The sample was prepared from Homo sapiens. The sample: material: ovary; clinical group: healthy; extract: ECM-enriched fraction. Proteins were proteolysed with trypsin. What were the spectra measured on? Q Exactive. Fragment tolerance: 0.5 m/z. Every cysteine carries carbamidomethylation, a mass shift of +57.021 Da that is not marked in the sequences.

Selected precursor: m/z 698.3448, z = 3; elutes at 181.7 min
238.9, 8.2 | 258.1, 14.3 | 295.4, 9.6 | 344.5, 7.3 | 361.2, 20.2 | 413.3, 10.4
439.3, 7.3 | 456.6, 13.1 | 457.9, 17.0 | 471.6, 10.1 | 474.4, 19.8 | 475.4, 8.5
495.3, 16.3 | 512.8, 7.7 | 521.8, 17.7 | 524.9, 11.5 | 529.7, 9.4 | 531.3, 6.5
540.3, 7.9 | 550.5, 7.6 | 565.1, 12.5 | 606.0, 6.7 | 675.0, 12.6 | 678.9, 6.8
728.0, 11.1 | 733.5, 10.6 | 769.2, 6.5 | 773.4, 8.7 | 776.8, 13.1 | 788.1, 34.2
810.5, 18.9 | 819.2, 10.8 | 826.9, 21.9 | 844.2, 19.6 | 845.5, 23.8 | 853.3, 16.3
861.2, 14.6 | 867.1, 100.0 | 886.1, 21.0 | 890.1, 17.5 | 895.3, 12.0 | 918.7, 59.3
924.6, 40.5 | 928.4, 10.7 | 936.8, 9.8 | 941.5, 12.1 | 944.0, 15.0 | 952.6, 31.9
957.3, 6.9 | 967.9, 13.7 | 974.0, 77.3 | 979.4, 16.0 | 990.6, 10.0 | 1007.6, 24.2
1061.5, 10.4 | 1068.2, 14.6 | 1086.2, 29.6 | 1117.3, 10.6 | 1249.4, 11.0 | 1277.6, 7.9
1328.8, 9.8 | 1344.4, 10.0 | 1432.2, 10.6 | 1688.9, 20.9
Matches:
1. [+43.0058]-DVMQQQLAEYQELLDVK, probability 0.85
Modified residues: carbamylation on the N-terminus | Formula: C90H145N23O32S | Theoretical neutral mass: 2092.0147 Da | Mass error: -1.0 ppm | Intensity explained: 46% | Bond coverage: 11 of 16 | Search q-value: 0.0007 | Protein match: Lamin-B2 (LMNB2, Q03252) | Protein positions: 365-381
Fragment ions:
258.1  b2
361.2  y3
474.4  y4
475.4  y4 iso1
495.3  y8-H2O(2+)
773.4  b6
810.5  b13(2+)
844.2  y7
853.3  y14(2+)
867.1  b14(2+)
918.7  y15(2+)
924.6  b15(2+)
957.3  b8
967.9  y16(2+)
974.0  b16(2+)
1007.6  y8
1086.2  b9
1249.4  b10